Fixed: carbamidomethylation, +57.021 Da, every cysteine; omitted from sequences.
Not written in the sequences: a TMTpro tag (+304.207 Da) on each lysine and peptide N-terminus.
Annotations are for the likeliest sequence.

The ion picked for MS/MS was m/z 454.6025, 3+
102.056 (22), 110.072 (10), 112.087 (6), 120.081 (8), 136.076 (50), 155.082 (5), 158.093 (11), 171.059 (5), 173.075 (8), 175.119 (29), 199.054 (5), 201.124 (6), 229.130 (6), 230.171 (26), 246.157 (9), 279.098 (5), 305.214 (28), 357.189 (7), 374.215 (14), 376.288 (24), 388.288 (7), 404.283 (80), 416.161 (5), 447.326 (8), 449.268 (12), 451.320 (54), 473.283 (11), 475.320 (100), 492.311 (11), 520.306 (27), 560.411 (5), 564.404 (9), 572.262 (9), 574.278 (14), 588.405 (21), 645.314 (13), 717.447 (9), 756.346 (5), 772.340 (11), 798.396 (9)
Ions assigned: 451.320 y1; 564.404 y2; 449.268 b2; 520.306 b3; 798.396 b5; 492.311 a3; 136.076 Imm-Y; 305.214 intact tag
First choice: SGAYDLK (90%)
Formula: C49[13C]14H102N10[15N]4O18; Calculated monoisotopic mass: 1360.7848 Da; Error: +0.7 ppm; Backbone bonds with an ion: 4 of 6; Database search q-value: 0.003

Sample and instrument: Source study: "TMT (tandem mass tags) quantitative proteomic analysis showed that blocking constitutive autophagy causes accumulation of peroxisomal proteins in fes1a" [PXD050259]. Sample: Arabidopsis thaliana. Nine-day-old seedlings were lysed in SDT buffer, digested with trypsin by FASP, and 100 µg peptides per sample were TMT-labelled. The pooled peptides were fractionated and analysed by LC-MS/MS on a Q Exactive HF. Sample details: material: seedlings; medium: MS solid medium. Peptides were generated by digestion with trypsin. Mass spectrometer: Q Exactive HF. Fragmentation method: HCD.